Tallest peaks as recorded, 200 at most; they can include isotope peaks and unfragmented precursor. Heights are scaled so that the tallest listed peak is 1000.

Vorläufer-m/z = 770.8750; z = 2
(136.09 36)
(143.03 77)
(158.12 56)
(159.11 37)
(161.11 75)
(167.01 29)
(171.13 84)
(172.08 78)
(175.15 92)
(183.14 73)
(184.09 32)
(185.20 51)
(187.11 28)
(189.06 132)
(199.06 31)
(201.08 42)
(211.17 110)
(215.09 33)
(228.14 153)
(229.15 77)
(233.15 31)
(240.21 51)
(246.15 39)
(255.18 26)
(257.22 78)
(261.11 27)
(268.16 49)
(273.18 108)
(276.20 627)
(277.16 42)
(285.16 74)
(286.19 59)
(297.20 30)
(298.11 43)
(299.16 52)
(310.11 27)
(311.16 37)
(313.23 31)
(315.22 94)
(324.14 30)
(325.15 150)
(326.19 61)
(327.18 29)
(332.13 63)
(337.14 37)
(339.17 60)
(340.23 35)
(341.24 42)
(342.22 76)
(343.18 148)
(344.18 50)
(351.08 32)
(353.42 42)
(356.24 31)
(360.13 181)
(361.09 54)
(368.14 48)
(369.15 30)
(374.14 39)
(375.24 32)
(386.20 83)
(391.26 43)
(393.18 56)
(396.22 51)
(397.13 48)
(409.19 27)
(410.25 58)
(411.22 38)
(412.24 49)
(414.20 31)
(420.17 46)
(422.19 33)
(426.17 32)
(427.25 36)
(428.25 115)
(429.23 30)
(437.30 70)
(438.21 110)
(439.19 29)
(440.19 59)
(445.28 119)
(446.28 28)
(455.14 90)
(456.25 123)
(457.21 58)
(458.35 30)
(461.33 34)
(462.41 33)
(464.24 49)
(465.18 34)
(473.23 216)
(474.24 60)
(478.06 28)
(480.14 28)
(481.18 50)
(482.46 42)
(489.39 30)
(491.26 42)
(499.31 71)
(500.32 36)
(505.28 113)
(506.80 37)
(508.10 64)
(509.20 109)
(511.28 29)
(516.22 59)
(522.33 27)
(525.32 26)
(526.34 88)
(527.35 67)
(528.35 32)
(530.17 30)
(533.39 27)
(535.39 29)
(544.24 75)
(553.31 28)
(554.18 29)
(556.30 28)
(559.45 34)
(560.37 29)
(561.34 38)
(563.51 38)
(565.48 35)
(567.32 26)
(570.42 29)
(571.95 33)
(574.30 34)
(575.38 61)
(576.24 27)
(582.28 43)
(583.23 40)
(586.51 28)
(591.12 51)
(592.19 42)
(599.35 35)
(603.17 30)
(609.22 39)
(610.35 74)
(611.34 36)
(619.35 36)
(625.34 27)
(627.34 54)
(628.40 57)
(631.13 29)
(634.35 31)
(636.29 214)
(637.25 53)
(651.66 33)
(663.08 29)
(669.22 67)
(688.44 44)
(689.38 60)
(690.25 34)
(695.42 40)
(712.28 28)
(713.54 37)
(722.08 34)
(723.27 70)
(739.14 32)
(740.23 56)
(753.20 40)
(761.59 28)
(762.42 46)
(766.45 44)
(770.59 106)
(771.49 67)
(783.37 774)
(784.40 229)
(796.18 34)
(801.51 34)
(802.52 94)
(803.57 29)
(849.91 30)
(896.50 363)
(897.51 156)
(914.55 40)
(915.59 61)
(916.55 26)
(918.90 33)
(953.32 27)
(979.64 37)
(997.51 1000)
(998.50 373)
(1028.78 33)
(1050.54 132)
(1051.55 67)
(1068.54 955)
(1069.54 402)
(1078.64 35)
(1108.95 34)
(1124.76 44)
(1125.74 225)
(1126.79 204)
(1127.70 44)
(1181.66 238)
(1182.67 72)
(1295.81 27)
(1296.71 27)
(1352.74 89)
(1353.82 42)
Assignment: STGNLATIFMNDTR (confidence 0.99)
Formula: C64H105N19O23S | Theoretical neutral mass: 1539.7351 Da | Error: +0.2 ppm | Share of listed intensity explained: 50% | Bond coverage: 12 of 13 | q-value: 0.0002 | Protein's organism: Ruminiclostridium cellulolyticum | Observed mass: 1539.735 Da
Assignments:
| m/z | ion |
|---|---|
| 158.12 | y1-NH3 |
| 161.11 | a2 |
| 171.13 | b2-H2O |
| 175.15 | y1 |
| 189.06 | b2 |
| 228.14 | b3-H2O |
| 246.15 | b3 |
| 276.20 | y2 |
| 342.22 | b4-H2O |
| 343.18 | b4-NH3 |
| 360.13 | b4 |
| 361.09 | b4 isotope |
| 391.26 | y3 |
| 445.28 | a5 |
| 455.14 | b5-H2O |
| 456.25 | b5-NH3 |
| 473.23 | b5 |
| 474.24 | b5 isotope |
| 505.28 | y4 |
| 526.34 | b6-H2O |
| 544.24 | b6 |
| 627.34 | b7-H2O |
| 636.29 | y5 |
| 637.25 | y5 isotope |
| 783.37 | y6 |
| 784.40 | y6 isotope |
| 896.50 | y7 |
| 897.51 | y7 isotope |
| 997.51 | y8 |
| 998.50 | y8 isotope |
| 1050.54 | y9-H2O |
| 1068.54 | y9 |
| 1069.54 | y9 isotope |
| 1181.66 | y10 |
| 1182.67 | y10 isotope |
| 1352.74 | y12 |
| 1353.82 | y12 isotope |

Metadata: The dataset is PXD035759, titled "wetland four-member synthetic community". Sample conditions: organism: Ruminiclostridium cellulolyticum + Desulfovibrio vulgaris + Methanospirillum hungatei + Methanosaeta concilii; strain: H10 + Hildenborough + JF-1 + GP6; material: cells (quad-culture cell pellet); medium: modified VM medium with 10 g/L cellulose. The enzyme used for digestion was trypsin. Run on LTQ Orbitrap Elite, fragmented with HCD. Fragment m/z values are accurate only to about 0.5.